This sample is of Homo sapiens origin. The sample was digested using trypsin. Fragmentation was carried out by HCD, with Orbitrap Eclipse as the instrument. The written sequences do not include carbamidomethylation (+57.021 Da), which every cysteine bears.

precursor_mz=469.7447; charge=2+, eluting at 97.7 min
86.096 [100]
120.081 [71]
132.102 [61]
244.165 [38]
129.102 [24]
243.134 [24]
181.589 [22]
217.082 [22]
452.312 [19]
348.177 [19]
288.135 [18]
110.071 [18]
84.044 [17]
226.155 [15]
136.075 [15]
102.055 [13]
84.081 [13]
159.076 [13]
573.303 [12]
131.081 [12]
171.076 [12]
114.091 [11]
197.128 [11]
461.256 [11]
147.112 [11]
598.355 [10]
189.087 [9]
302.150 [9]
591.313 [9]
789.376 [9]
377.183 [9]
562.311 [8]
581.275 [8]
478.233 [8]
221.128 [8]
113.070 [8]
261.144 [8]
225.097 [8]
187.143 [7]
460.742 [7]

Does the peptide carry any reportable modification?
No modifications to list.

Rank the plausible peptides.
1. GTFATLSEL (prob. 99%)

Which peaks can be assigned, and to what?
84.044 (imm E-H2O); 86.096 (imm L/I); 102.055 (imm E); 114.091 (y1-H2O); 120.081 (imm F); 131.081 (a2); 132.102 (y1); 159.076 (b2); 189.087 (internal SE-CO); 217.082 (internal SE); 243.134 (y2-H2O); 261.144 (y2); 288.135 (b3-H2O); 348.177 (y3); 377.183 (b4); 460.742 (precursor-H2O^2+); 461.256 (y4); 478.233 (b5); 562.311 (y5); 573.303 (b6-H2O); 591.313 (b6); 789.376 (b8-H2O)

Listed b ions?
b2, b4, b5 and b6.

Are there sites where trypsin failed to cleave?
None.